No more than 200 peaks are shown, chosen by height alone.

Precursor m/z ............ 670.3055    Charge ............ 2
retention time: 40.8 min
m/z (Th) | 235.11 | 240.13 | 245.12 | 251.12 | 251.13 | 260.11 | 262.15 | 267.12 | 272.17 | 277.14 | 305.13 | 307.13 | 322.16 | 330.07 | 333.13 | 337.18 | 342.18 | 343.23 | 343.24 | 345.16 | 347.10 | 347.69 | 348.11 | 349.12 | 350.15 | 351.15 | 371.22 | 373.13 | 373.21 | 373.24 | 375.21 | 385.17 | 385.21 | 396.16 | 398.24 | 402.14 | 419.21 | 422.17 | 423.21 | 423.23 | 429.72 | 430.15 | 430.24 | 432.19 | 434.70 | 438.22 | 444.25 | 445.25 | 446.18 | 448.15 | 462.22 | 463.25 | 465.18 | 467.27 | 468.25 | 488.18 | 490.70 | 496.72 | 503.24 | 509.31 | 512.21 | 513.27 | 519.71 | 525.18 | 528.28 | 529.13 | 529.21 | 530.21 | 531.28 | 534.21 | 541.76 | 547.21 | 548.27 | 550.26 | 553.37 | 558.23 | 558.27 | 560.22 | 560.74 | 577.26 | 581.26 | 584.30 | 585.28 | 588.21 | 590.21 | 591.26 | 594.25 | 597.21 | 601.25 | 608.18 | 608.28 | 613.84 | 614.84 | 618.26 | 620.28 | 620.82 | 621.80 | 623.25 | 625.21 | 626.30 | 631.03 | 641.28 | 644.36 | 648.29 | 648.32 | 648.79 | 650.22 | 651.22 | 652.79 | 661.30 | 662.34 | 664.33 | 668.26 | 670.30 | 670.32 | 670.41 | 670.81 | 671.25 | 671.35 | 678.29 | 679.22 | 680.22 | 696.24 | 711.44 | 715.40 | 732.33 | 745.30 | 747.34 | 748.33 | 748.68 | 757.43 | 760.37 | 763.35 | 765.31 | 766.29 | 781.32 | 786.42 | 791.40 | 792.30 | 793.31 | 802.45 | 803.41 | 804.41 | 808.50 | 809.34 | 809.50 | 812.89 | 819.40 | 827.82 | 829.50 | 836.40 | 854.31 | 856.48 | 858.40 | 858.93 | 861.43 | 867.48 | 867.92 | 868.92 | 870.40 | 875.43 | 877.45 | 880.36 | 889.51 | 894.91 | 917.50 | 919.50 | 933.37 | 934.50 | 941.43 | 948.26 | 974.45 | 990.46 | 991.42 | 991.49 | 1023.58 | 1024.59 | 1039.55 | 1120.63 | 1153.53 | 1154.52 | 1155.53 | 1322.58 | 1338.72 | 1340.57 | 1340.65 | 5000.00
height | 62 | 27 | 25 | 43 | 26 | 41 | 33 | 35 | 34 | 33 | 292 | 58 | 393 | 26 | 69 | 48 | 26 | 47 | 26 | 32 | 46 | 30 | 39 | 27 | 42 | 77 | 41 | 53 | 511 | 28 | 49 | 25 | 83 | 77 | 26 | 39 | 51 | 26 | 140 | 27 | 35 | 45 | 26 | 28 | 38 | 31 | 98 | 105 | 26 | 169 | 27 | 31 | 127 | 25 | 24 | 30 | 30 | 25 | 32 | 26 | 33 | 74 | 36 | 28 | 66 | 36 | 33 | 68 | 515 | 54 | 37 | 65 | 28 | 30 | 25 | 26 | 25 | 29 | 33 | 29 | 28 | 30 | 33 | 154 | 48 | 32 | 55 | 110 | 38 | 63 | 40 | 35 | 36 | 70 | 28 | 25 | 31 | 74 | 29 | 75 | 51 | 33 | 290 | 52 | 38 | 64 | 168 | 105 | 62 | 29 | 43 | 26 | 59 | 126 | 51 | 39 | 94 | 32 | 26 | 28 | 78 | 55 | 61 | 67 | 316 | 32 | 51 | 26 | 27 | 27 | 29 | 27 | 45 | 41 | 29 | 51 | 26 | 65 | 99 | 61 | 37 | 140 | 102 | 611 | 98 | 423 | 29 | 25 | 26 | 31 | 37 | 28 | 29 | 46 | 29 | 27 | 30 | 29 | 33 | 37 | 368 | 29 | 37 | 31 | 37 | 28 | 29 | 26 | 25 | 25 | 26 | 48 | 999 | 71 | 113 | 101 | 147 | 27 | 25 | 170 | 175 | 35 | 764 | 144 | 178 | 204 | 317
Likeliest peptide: WYDC(cam)AISAPEK
Confidence: 99%
PTMs: carbamidomethylation on C4 | Chemical formula: C60H86N14O19S | Precursor mass error: +3.7 ppm | Explained intensity: 32% | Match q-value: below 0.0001 | Observed mass: 1338.596 Da | Residues the ladder does not order: P9-K11
What each peak is: 373.21 is y3 | 444.25 is y4 | 531.28 is y5 | 644.36 is y6 | 715.40 is y7 | 875.43 is y8 | 438.22 is y8^2 | 990.46 is y9 | 1153.53 is y10 | 577.26 is y10^2 | 350.15 is b2 | 465.18 is b3 | 625.21 is b4 | 696.24 is b5 | 809.34 is b6 | 513.27 is y5-H2O | 858.40 is y8-NH3 | 322.16 is a2 | 597.21 is a4 | 661.30 is prec-H2O^2 | 345.16 is int. C(cam)AI | 347.10 is int. DC(cam)A | 385.17 is int. SAPE | 432.19 is int. C(cam)AIS | 1154.52 is y10+i | 1155.53 is y10+2i

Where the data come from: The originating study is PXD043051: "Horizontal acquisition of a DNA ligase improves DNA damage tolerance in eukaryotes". Organism(s): Adineta vaga. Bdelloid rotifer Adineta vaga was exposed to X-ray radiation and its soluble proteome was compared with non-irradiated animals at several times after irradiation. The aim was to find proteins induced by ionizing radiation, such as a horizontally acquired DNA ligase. The peptides come from proteins digested with trypsin. Spectrometer: timsTOF Pro.